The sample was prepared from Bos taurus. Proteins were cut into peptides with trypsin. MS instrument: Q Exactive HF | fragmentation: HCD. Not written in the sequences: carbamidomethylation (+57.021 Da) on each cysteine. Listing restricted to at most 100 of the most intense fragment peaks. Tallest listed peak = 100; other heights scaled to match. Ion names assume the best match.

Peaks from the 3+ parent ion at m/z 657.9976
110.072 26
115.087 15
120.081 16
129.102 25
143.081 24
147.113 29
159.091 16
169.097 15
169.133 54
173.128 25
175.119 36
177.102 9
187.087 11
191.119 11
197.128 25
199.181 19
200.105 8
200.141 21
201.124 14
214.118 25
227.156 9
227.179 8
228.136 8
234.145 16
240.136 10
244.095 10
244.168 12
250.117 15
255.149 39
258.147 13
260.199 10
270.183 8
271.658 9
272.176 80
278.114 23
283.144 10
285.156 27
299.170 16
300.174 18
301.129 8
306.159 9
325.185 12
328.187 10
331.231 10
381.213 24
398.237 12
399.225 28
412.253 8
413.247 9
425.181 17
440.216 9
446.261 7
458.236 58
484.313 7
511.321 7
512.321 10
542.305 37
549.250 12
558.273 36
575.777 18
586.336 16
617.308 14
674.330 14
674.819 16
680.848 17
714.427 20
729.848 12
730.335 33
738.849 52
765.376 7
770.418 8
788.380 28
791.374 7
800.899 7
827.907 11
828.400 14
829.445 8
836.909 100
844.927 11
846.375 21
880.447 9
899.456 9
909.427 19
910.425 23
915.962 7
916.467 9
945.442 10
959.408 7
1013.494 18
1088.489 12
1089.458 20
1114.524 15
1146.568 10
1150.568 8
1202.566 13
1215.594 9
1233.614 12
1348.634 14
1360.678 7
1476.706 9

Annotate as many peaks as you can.
159.091: Imm-W, 175.119: y_1, 272.176: a_2, 285.156: y_5-17^2, 300.174: b_2, 325.185: int PVQ, 440.216: int PVQD, 458.236: y_4, 558.273: y_15^3, 586.336: y_5, 617.308: y_11^2, 674.819: y_12^2, 714.427: y_6, 729.848: y_13-18^2, 730.335: y_13-17^2, 738.849: y_13^2, 788.380: y_14^2, 827.907: y_15-18^2, 828.400: y_15-17^2, 829.445: y_7, 836.909: y_15^2, 1146.568: y_10, 1215.594: y_11-18, 1233.614: y_11, 1348.634: y_12, 1476.706: y_13

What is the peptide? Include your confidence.
- WLPVQDSSTEDKKPGER (99%)